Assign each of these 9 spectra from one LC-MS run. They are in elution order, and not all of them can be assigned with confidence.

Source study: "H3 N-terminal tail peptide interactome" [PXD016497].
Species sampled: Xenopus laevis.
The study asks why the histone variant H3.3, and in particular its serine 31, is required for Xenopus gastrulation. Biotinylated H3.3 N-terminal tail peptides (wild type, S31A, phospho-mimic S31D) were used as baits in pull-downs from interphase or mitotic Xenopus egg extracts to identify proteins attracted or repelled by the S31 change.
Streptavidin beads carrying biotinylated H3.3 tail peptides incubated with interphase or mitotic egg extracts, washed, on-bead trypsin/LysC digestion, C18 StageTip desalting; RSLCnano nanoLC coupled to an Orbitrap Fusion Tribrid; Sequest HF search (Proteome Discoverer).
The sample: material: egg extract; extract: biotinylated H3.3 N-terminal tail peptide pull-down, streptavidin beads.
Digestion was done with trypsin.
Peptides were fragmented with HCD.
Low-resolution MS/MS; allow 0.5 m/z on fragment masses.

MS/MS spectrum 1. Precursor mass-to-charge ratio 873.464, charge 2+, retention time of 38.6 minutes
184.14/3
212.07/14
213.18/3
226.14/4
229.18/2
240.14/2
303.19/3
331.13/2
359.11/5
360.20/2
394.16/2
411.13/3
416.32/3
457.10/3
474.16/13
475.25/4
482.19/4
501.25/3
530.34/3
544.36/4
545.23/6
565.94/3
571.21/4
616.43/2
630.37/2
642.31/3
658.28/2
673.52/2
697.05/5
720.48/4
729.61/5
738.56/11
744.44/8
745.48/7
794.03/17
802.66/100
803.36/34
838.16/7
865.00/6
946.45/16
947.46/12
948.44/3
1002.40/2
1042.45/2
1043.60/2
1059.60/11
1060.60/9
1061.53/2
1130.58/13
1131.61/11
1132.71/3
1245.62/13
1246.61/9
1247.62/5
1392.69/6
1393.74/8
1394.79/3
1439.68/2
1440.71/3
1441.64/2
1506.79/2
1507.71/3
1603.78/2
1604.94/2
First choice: AAPNFDALSDAEKLRK
How sure: 0.99
Matched peaks: 212.07 [a3], 240.14 [b3], 303.19 [y2], 416.32 [y3], 474.16 [y8++], 501.25 [b5], 530.34 [y9++], 544.36 [y4], 565.94 [y10++], 673.52 [y5], 697.05 [y12++], 744.44 [y6], 802.66 [y14++], 946.45 [y8], 947.46 [y8 M+1], 1002.40 [b10], 1042.45 [y9-NH3], 1043.60 [y9-NH3 M+1], 1059.60 [y9], 1060.60 [y9 M+1], 1130.58 [y10], 1131.61 [y10 M+1], 1245.62 [y11], 1246.61 [y11 M+1], 1392.69 [y12], 1603.78 [y14], 1604.94 [y14 M+1]

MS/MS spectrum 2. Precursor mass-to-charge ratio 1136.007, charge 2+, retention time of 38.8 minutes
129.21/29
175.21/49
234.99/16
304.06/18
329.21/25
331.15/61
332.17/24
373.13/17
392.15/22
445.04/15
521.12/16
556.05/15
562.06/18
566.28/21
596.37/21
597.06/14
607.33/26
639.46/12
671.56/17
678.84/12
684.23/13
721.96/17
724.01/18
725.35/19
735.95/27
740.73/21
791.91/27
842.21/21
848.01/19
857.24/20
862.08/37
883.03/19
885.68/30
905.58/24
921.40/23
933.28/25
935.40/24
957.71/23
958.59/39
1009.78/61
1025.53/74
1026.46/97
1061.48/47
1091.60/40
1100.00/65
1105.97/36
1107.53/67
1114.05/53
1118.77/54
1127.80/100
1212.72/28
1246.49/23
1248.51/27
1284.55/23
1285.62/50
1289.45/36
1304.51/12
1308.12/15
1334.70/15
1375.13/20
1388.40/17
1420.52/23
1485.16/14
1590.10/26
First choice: not identified

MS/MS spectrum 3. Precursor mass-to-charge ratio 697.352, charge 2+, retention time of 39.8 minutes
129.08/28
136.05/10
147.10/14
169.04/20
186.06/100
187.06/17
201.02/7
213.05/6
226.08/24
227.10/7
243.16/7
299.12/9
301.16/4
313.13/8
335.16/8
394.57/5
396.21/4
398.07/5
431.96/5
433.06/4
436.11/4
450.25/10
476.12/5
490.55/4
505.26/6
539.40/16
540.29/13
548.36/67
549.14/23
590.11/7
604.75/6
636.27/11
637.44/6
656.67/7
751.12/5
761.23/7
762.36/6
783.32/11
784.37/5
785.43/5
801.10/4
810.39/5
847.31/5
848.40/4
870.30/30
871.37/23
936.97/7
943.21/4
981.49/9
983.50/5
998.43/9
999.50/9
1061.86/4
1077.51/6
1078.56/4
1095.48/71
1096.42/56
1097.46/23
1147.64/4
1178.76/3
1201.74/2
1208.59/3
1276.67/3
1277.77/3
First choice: ANIPQSFSVDTSK
How sure: 0.99
Matched peaks: 129.08 [y1-H2O], 147.10 [y1], 169.04 [b2-NH3], 186.06 [b2], 299.12 [b3], 335.16 [y3], 396.21 [b4], 450.25 [y4], 539.40 [y10-H2O++], 548.36 [y10++], 604.75 [y11++], 636.27 [y6], 783.32 [y7], 784.37 [y7 M+1], 870.30 [y8], 981.49 [y9-NH3], 998.43 [y9], 1077.51 [y10-H2O], 1095.48 [y10], 1096.42 [y10 M+1], 1208.59 [y11]

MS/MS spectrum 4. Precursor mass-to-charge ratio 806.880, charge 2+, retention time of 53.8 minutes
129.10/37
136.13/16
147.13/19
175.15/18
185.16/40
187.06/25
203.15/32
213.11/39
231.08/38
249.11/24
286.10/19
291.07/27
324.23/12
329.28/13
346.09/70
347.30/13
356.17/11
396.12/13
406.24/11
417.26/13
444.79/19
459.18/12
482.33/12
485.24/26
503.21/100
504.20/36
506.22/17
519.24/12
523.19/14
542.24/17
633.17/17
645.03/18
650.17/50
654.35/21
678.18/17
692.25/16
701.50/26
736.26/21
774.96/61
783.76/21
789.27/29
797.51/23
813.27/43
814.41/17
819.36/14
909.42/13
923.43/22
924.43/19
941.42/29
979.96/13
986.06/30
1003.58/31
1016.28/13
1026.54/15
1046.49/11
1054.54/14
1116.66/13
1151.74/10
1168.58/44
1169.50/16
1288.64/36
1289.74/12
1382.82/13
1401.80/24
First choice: TEDVNLQYFPDSGK
How sure: 0.99
Matched peaks: 129.10 [y1-H2O], 136.13 [imm. Y], 147.13 [y1], 187.06 [y2-NH3], 203.15 [a2], 213.11 [b2-H2O], 231.08 [b2], 291.07 [y3], 346.09 [b3], 406.24 [y4], 417.26 [a4], 485.24 [y5-H2O], 503.21 [y5], 504.20 [y5 M+1], 542.24 [b5-NH3], 633.17 [y6-NH3], 650.17 [y6], 654.35 [b6-H2O], 813.27 [y7], 814.41 [y7 M+1], 923.43 [y8-H2O], 941.42 [y8], 1054.54 [y9], 1168.58 [y10], 1169.50 [y10 M+1]

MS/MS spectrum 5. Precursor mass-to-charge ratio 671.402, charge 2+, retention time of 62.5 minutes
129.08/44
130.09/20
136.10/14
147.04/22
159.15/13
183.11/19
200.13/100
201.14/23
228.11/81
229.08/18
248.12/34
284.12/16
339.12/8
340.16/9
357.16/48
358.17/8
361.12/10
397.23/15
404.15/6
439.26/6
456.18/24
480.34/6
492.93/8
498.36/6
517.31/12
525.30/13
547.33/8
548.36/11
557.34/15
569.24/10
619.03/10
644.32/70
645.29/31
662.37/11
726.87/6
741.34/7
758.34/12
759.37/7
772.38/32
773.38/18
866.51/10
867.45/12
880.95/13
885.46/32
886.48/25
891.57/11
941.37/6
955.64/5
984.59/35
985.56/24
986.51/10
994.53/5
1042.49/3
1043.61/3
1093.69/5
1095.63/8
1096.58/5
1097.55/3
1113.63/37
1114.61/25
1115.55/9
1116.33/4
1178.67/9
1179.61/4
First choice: ANNRLAVKNITK
How sure: 0.90
Matched peaks: 129.08 [y1-H2O], 147.04 [y1], 248.12 [y2], 361.12 [y3], 439.26 [b4-NH3], 456.18 [b4], 569.24 [b5], 662.37 [prec-H2O++], 773.38 [y7], 867.45 [b8], 886.48 [y8], 1042.49 [y9], 1178.67 [b11-NH3], 1179.61 [b11-NH3 M+1]

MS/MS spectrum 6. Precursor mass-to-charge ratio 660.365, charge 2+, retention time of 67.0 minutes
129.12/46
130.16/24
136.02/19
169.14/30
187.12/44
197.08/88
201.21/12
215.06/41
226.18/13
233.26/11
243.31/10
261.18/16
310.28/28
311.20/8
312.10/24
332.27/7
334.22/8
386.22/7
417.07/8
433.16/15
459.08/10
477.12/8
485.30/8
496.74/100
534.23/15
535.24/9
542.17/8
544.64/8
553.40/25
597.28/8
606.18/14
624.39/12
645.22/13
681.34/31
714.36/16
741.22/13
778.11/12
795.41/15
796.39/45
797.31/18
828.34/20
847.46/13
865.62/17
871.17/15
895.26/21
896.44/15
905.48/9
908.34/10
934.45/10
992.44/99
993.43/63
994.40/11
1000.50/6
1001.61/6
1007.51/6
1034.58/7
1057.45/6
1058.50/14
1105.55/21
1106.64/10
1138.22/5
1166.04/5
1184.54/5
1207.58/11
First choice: ITLPVDFTTANK
How sure: 0.99
Matched peaks: 129.12 [y1-H2O], 187.12 [a2], 197.08 [b2-H2O], 215.06 [b2], 261.18 [y2], 433.16 [y4], 496.74 [y9++], 534.23 [y5], 553.40 [y10++], 681.34 [y6], 796.39 [y7], 797.31 [y7 M+1], 895.26 [y8], 896.44 [y8 M+1], 992.44 [y9], 993.43 [y9 M+1], 1105.55 [y10], 1106.64 [y10 M+1]

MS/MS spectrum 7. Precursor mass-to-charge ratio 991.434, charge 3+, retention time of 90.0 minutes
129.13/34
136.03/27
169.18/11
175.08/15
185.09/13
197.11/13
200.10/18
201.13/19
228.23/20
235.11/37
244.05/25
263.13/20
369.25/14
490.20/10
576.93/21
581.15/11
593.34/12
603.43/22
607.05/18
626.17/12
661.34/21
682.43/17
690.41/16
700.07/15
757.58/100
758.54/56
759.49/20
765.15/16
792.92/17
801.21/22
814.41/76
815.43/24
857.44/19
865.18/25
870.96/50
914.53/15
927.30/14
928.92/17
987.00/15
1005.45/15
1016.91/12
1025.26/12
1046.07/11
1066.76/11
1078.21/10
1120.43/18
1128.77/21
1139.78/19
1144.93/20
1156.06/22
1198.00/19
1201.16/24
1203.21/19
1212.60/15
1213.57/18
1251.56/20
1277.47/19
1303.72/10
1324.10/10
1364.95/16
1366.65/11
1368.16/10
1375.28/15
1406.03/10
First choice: unidentified

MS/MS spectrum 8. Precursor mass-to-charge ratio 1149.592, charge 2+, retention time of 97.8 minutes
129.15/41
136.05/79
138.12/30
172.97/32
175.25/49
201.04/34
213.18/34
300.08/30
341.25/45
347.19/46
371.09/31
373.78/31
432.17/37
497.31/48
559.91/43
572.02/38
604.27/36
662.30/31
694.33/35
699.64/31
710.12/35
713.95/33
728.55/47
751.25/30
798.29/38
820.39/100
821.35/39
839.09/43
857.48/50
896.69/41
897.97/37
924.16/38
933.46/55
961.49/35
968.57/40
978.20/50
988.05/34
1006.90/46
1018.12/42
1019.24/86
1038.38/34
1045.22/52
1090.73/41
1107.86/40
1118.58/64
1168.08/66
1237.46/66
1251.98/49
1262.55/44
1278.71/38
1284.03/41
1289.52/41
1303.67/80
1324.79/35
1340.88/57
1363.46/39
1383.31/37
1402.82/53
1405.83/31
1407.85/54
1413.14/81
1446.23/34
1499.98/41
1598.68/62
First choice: YTNLFADAVQELLPQYKER
How sure: 0.90
Matched peaks: 432.17 [y3], 820.39 [y6], 821.35 [y6 M+1], 933.46 [y7], 1303.67 [y10], 1402.82 [y11]

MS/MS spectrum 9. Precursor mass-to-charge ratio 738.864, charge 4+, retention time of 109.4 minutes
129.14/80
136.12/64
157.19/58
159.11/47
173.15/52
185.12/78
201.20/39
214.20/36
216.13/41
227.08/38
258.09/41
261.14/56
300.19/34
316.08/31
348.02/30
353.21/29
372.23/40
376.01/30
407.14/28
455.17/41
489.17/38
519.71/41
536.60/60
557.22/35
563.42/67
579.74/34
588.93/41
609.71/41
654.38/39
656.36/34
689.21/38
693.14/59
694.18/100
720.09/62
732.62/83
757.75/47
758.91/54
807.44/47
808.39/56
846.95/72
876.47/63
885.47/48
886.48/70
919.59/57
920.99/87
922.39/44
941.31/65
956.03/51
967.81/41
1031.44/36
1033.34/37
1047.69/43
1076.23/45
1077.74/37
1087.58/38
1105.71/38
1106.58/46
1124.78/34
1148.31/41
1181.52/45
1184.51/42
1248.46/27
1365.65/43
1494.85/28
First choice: ALVDTATAGASLLNLCEKGDAMIMEETGK
How sure: 0.90
Matched peaks: 129.14 [y1-H2O], 157.19 [a2], 185.12 [b2], 348.02 [y6++], 563.42 [y5], 694.18 [y6], 757.75 [b16++], 807.44 [y7], 886.48 [b18++], 941.31 [y17++], 1105.71 [y21++], 1181.52 [y11], 1184.51 [b13]